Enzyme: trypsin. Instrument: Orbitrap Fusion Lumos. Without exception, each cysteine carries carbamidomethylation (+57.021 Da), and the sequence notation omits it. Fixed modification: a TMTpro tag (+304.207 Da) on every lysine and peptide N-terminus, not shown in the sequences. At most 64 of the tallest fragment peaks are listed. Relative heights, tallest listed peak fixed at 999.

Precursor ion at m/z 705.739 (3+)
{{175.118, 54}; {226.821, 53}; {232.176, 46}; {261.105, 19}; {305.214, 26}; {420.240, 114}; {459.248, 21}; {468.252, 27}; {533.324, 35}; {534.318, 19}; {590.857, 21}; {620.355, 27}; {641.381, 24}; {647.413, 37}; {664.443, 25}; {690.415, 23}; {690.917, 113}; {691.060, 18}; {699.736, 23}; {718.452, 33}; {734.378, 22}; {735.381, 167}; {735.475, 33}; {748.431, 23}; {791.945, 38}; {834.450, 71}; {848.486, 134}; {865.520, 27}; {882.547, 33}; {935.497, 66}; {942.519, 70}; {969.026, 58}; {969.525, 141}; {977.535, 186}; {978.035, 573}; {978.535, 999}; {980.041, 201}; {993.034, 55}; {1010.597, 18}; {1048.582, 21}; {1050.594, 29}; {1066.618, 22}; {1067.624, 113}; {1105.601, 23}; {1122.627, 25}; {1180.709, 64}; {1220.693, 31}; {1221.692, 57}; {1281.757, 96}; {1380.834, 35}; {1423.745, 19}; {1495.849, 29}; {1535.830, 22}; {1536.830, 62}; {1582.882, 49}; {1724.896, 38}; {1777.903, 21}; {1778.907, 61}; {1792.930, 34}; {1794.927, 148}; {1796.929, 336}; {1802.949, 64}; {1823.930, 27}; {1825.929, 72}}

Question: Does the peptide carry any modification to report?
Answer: No, none to report.

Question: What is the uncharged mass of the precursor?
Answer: Subtract 1.00728 from the m/z and multiply the result by 3: 2114.195 Da.

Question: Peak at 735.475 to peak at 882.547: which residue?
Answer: Subtraction gives 147.072, which matches the residue mass of phenylalanine (F) (147.068).

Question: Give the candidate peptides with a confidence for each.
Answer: DLSDVTLGQFAGKR
ID confidence: 99%

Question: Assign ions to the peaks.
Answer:
175.118  y1
305.214  intact tag
420.240  b1
533.324  b2
534.318  y7++
590.857  y8++
620.355  b3
641.381  y9++
647.413  y3-NH3
664.443  y3
690.917  y10++
699.736  precursor-H2O+++
718.452  y4-NH3
735.381  b4
735.475  y4
748.431  y11++
791.945  y12++
834.450  b5
848.486  y13++
865.520  y5-NH3
882.547  y5
935.497  b6
1010.597  y6
1048.582  b7
1050.594  y7-NH3
1067.624  y7
1105.601  b8
1180.709  y8
1281.757  y9
1380.834  y10
1495.849  y11
1582.882  y12

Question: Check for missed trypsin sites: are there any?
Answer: 1 altogether: after K13.

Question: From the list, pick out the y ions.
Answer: y1, y3, y4, y5, y6, y7, y8, y9, y10, y11, y12 and y13.